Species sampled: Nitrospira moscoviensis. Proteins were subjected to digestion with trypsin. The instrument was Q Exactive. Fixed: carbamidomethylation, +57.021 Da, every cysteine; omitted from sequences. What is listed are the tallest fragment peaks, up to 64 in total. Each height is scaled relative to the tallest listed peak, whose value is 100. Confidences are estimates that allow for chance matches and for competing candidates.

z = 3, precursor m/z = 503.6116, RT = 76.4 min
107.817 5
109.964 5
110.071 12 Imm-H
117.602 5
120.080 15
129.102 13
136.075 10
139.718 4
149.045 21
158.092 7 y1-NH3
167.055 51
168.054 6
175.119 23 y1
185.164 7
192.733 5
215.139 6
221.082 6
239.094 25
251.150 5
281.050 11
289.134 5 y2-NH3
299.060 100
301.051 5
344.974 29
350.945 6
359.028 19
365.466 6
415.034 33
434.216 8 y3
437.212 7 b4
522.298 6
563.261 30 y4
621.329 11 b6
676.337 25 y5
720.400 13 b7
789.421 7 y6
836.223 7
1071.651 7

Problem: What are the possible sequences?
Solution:
- GELHLAVLIEQMR	0.99

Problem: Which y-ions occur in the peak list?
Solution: y1, y3, y4, y5 and y6.

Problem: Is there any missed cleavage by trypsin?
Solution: No site was missed.